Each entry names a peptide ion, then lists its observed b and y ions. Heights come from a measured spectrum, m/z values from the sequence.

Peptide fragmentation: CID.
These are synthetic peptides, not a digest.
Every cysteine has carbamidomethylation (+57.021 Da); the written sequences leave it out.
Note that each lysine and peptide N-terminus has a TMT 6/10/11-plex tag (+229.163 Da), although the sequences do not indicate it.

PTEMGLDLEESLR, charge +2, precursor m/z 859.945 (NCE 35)
288.203 <10> = y2,
375.235 <150> = y3,
428.271 <50> = b2,
504.278 <220> = y4,
516.272 <10> = y9^2,
557.313 <280> = b3,
633.320 <30> = y5,
688.354 <160> = b4,
745.375 <180> = b5,
746.404 <990> = y6,
973.486 <1000> = b7,
974.515 <270> = y8,
1031.537 <200> = y9,
1086.570 <120> = b8,
1162.577 <260> = y10,
1215.613 <250> = b9,
1291.620 <60> = y11,
1344.655 <190> = b10,
1392.667 <40> = y12,
1431.688 <50> = b11,
1544.771 <100> = b12

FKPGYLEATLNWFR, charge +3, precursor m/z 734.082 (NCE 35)
322.187 <34> = y2,
367.752 <259> = b2^2,
377.239 <90> = b1,
416.278 <11> = b3^2,
444.789 <112> = b4^2,
508.267 <67> = y3,
526.321 <506> = b5^2,
582.863 <315> = b6^2,
622.310 <146> = y4,
647.384 <1000> = b7^2,
656.838 <11> = y10^2,
682.903 <371> = b8^2,
685.349 <22> = y11^2,
789.968 <90> = b10^2,
836.441 <191> = y6,
846.990 <449> = b11^2,
888.571 <11> = b4,
907.478 <360> = y7,
912.504 <157> = y13^2,
940.030 <67> = b12^2,
1013.564 <146> = b13^2,
1036.521 <270> = y8,
1051.634 <34> = b5,
1149.605 <135> = y9,
1164.718 <22> = b6,
1293.761 <22> = b7,
1312.668 <34> = y10,
1369.690 <34> = y11,
1466.743 <225> = y12

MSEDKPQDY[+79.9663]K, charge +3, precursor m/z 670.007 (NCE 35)
361.211 <20> = b1,
480.225 <30> = y5^2,
525.289 <230> = b5^2,
577.285 <20> = b3,
619.305 <200> = y2,
637.844 <1000> = b7^2,
658.854 <170> = y6^2,
692.312 <290> = b4,
695.358 <210> = b8^2,
716.368 <20> = y7^2,
734.332 <30> = y3,
824.405 <30> = y9^2,
959.444 <90> = y5,
1049.570 <10> = b5

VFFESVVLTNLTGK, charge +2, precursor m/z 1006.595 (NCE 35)
329.239 <180> = b1,
376.276 <80> = y1,
433.297 <250> = y2,
476.307 <300> = b2,
534.345 <250> = y3,
623.375 <270> = b3,
647.429 <150> = y4,
752.418 <640> = b4,
761.472 <300> = y5,
839.450 <700> = b5,
842.480 <10> = y13^2,
862.520 <550> = y6,
938.518 <810> = b6,
975.604 <870> = y7,
1037.587 <610> = b7,
1074.672 <1000> = y8,
1150.671 <370> = b8,
1173.740 <290> = y9,
1251.719 <120> = b9,
1260.772 <570> = y10,
1365.762 <90> = b10,
1389.815 <250> = y11,
1478.846 <120> = b11,
1536.883 <240> = y12,
1579.893 <80> = b12,
1636.915 <30> = b13,
1683.952 <290> = y13

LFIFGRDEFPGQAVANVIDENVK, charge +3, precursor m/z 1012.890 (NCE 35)
343.254 <100> = b1,
359.718 <10> = y4^2,
376.276 <220> = y1,
473.774 <20> = y6^2,
475.344 <100> = y2,
482.303 <30> = b6^2,
490.323 <130> = b2,
539.816 <180> = b7^2,
589.387 <180> = y3,
603.407 <120> = b3,
604.337 <240> = b8^2,
677.871 <130> = b9^2,
700.901 <140> = y11^2,
718.430 <640> = y4,
726.398 <50> = b10^2,
750.475 <70> = b4,
754.909 <40> = b11^2,
764.930 <10> = y12^2,
793.441 <10> = y13^2,
807.497 <30> = b5,
818.938 <560> = b12^2,
833.457 <620> = y5,
841.967 <210> = y14^2,
854.456 <890> = b13^2,
903.991 <1000> = b14^2,
915.502 <50> = y15^2,
939.509 <390> = b15^2,
946.541 <830> = y6,
963.598 <60> = b6,
980.023 <20> = y16^2,
996.531 <250> = b16^2,
1037.536 <60> = y17^2,
1045.609 <770> = y7,
1078.625 <110> = b7,
1102.607 <230> = b18^2,
1115.587 <30> = y18^2,
1144.098 <80> = y19^2,
1159.652 <810> = y8,
1207.667 <150> = b8,
1217.632 <90> = y20^2,
1224.642 <220> = b20^2,
1230.689 <470> = y9,
1274.174 <110> = y21^2,
1281.663 <250> = b21^2,
1329.758 <160> = y10,
1331.197 <210> = b22^2,
1347.708 <430> = y22^2,
1354.736 <450> = b9,
1400.795 <90> = y11,
1508.810 <40> = b11,
1528.853 <10> = y12,
1585.875 <40> = y13,
1636.869 <60> = b12,
1682.927 <80> = y14,
1707.906 <60> = b13,
1806.974 <70> = b14,
1829.996 <60> = y15,
1878.011 <40> = b15,
1959.038 <60> = y16,
1992.054 <10> = b16

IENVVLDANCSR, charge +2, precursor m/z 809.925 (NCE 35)
262.151 <10> = y2,
343.254 <80> = b1,
422.182 <10> = y3,
472.297 <130> = b2,
536.225 <30> = y4,
586.340 <140> = b3,
607.262 <1000> = y5,
685.408 <230> = b4,
722.289 <90> = y6,
784.477 <230> = b5,
835.373 <110> = y7,
897.561 <130> = b6,
934.441 <190> = y8,
1012.588 <740> = b7,
1033.510 <60> = y9,
1083.625 <50> = b8,
1147.552 <140> = y10,
1197.668 <40> = b9,
1276.595 <180> = y11,
1357.698 <10> = b10,
1444.730 <30> = b11

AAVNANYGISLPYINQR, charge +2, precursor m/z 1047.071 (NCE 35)
301.207 <50> = b1,
372.244 <190> = b2,
417.220 <70> = y3,
471.313 <210> = b3,
495.772 <10> = y8^2,
530.305 <50> = y4,
585.356 <270> = b4,
656.393 <160> = b5,
693.368 <60> = y5,
754.896 <10> = y13^2,
770.436 <300> = b6,
790.421 <1000> = y6,
903.505 <200> = y7,
933.499 <280> = b7,
990.521 <890> = b8,
1103.621 <460> = y9,
1160.642 <440> = y10,
1190.637 <290> = b10,
1303.721 <270> = b11,
1323.706 <220> = y11,
1400.774 <10> = b12,
1437.749 <240> = y12,
1508.786 <180> = y13,
1563.837 <50> = b13,
1622.828 <290> = y14,
1676.921 <50> = b14,
1721.897 <120> = y15,
1792.934 <120> = y16,
1919.022 <40> = b16

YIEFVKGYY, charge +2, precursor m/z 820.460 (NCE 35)
393.234 <290> = b1,
506.318 <200> = b2,
619.881 <730> = b6^2,
635.360 <370> = b3,
648.392 <390> = b7^2,
729.924 <1000> = b8^2,
759.424 <310> = y4,
782.429 <190> = b4,
858.492 <160> = y5,
881.497 <200> = b5,
1005.561 <330> = y6,
1134.603 <270> = y7,
1247.687 <260> = y8

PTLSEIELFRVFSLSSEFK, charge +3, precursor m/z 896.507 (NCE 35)
376.276 <280> = y1,
413.729 <11> = y5^2,
428.271 <108> = b2,
513.787 <75> = y7^2,
523.344 <548> = y2,
541.355 <151> = b3,
587.321 <21> = y8^2,
628.387 <97> = b4,
636.855 <21> = y9^2,
652.387 <108> = y3,
708.408 <376> = b10^2,
714.906 <86> = y10^2,
739.419 <301> = y4,
757.429 <365> = b5,
788.440 <65> = y11^2,
826.451 <365> = y5,
831.477 <151> = b12^2,
844.982 <1000> = y12^2,
870.513 <204> = b6,
874.993 <581> = b13^2,
909.504 <43> = y13^2,
931.535 <65> = b14^2,
939.535 <151> = y6,
966.046 <634> = y14^2,
975.051 <183> = b15^2,
999.556 <462> = b7,
1018.567 <65> = b16^2,
1026.567 <215> = y7,
1030.567 <161> = y15^2,
1074.083 <656> = y16^2,
1083.088 <688> = b17^2,
1112.640 <172> = b8,
1130.625 <280> = y17^2,
1156.622 <161> = b18^2,
1173.635 <226> = y8,
1181.149 <54> = y18^2,
1259.708 <97> = b9,
1272.704 <204> = y9,
1415.810 <11> = b10,
1428.805 <11> = y10,
1514.878 <21> = b11,
1575.873 <21> = y11,
1661.946 <21> = b12,
1688.957 <21> = y12,
1862.062 <11> = b14

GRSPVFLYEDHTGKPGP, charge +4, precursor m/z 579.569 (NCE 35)
173.092 <10> = y2,
265.666 <10> = b3^2,
270.145 <120> = y3,
363.727 <20> = b5^2,
393.240 <30> = y6^2,
437.261 <20> = b6^2,
443.893 <10> = y10^3,
461.769 <30> = y7^2,
493.803 <50> = b7^2,
510.935 <110> = b11^3,
519.282 <70> = y8^2,
530.325 <70> = b3,
544.617 <140> = b12^3,
563.633 <30> = y13^3,
627.378 <30> = b4,
639.856 <280> = b9^2,
665.335 <10> = y10^2,
677.028 <290> = y16^3,
682.711 <1000> = b14^3,
684.424 <120> = y5,
697.369 <520> = b10^2,
715.062 <30> = b15^3,
721.878 <30> = y11^2,
726.446 <20> = b5,
734.069 <40> = b16^3,
765.899 <150> = b11^2,
785.472 <70> = y6,
795.412 <30> = y12^2,
816.423 <10> = b12^2,
844.946 <10> = y13^2

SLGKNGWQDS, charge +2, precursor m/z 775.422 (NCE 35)
317.202 <60> = b1,
430.286 <50> = b2,
479.808 <50> = b5^2,
487.308 <20> = b3,
508.319 <40> = b6^2,
592.236 <10> = y5,
601.358 <190> = b7^2,
665.388 <180> = b8^2,
706.279 <10> = y6,
722.901 <1000> = b9^2,
844.566 <40> = b4,
958.609 <30> = b5,
1015.630 <50> = b6,
1063.537 <20> = y7,
1120.558 <80> = y8,
1201.709 <20> = b7,
1233.642 <40> = y9